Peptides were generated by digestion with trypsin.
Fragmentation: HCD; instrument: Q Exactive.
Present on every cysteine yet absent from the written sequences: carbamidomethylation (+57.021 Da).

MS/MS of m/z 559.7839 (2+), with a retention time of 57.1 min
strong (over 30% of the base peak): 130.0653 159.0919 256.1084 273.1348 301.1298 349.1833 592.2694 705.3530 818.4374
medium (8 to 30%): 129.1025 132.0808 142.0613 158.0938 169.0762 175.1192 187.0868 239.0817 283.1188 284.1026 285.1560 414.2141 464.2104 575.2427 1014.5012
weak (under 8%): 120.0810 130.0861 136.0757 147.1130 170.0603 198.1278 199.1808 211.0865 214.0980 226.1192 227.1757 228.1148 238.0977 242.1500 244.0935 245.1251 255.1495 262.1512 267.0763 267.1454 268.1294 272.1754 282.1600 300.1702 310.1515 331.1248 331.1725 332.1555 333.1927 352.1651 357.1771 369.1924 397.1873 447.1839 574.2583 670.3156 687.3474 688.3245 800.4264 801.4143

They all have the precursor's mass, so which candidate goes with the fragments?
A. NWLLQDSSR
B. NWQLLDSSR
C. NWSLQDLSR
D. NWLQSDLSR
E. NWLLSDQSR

Candidate A: NWLLQDSSR. The b and y ions that match come to 9 for A, 6 for B, 4 for C, 6 for D and 7 for E.

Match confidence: confident, 99%
Marked peaks:
y1-NH3+: 158.0938
imm. W: 159.0919
y1+: 175.1192
int LL-CO: 199.1808
int LL: 227.1757
int LQ: 242.1500
int QD: 244.0935
y2-NH3+: 245.1251
y2+: 262.1512
int WL-CO: 272.1754
a2+: 273.1348
b2-H2O+: 283.1188
b2-NH3+: 284.1026
int WL: 300.1702
b2+: 301.1298
int QDS: 331.1248
y3-H2O+: 331.1725
y3-NH3+: 332.1555
y3+: 349.1833
int LQD: 357.1771
b3-NH3+: 397.1873
b3+: 414.2141
y4-NH3+: 447.1839
y4+: 464.2104
y5-H2O+: 574.2583
y5-NH3+: 575.2427
y5+: 592.2694
y6-H2O+: 687.3474
y6-NH3+: 688.3245
y6+: 705.3530
y7-H2O+: 800.4264
y7-NH3+: 801.4143
y7+: 818.4374